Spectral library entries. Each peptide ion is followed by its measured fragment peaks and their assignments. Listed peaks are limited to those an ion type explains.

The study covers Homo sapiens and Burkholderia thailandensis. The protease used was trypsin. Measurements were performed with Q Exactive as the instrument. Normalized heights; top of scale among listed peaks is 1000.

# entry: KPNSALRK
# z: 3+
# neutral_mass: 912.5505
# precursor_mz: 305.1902
                   mz    relative abundance                   ion
              101.108                    39                    a1
              129.102                   332                y1-H2O
              130.086                   121                y1-NH3
              147.113                   118                    y1
              184.108                   126        PN-CO internal
              208.653                    38                  y3++
              209.129                    42                b2-NH3
              212.103                   345           PN internal
              226.155                    58                    b2
              244.171                    38                  y4++
              262.492                    56                 y7+++
              270.194                    36           LR internal
              286.186                    70                y2-NH3
              287.687                    49                  y5++
              299.136                    93          PNS internal
              299.515                   393      precursor-NH3+++
              303.213                   148                    y2
              323.170                    66                b3-NH3
              344.708                    92                  y6++
              375.716                    47              b7-NH3++
              384.230                   145                  b7++
              384.723                   344              y7-NH3++
              393.235                  1000                  y7++
              399.274                    68                y3-NH3
              409.221                    63                b4-H2O
              410.204                   135                b4-NH3
              416.298                   494                    y3
              427.229                   101                    b4
              487.335                   219                    y4
              556.356                    43                y5-H2O
              574.368                   618                    y5
              670.397                    51                y6-H2O
              671.385                   198                y6-NH3
              688.410                   758                    y6
END
Certainty: almost certain, 99%